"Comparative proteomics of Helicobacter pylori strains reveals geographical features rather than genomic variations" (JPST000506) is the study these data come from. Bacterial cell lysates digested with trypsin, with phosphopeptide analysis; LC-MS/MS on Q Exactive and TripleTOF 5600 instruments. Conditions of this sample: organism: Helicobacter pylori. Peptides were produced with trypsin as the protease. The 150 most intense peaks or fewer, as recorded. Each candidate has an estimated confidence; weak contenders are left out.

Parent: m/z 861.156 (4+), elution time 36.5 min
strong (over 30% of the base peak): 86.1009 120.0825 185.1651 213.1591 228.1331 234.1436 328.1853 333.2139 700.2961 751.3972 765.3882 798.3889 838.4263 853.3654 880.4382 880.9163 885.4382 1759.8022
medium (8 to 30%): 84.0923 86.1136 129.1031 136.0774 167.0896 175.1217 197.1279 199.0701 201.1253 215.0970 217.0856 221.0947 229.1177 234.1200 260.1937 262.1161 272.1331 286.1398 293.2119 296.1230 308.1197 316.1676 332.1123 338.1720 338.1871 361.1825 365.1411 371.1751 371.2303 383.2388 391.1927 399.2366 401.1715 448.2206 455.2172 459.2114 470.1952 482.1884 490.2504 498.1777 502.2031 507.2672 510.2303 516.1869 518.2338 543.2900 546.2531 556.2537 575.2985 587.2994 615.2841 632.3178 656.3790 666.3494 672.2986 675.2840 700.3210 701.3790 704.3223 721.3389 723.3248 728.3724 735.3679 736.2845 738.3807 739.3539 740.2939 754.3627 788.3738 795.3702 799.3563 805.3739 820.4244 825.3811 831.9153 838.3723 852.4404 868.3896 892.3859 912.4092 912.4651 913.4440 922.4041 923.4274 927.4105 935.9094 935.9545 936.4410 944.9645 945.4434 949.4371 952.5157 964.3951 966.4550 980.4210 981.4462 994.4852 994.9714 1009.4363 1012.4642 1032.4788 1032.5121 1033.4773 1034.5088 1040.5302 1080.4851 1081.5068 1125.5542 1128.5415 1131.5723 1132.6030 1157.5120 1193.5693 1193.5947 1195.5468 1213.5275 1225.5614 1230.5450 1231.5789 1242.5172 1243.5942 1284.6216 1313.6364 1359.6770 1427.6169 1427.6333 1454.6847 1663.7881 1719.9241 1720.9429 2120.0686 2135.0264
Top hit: VIDMSSGYLNLNFVEPSSEDIVH[+57.0215]SFGVDVSK (90%)
PTMs: carbamidomethylation on H23 | Chemical formula: C152H233N37O52S | Calculated mass: 3440.6446 Da | Bonds covered: 19 of 30 | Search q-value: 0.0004 | Taxon: Helicobacter pylori
Ion assignments: imm. F = 120.0825 | y1-H2O+ = 129.1031 | imm. Y = 136.0774 | a2+ = 185.1651 | b2+ = 213.1591 | y2+ = 234.1436 | b3+ = 328.1853 | y3+ = 333.2139 | internal NFV = 361.1825 | internal YLN = 391.1927 | b5+ = 546.2531 | y16+++ = 587.2994 | b6-H2O+ = 615.2841 | b7-H2O+ = 672.2986 | y7+ = 751.3972 | y14++ = 788.3738 | y8-H2O+ = 820.4244 | a8+ = 825.3811 | y8+ = 838.4263 | b8+ = 853.3654 | y16++ = 880.4382 | y17-H2O++ = 935.9545 | y17-NH3++ = 936.4410 | y17++ = 944.9645 | b9+ = 966.4550 | y18++ = 994.4852 | y9+ = 1032.5121 | b10+ = 1080.4851 | y10+ = 1131.5723 | b11+ = 1193.5693 | y12+ = 1359.6770 | b13+ = 1454.6847 | y19+ = 2135.0264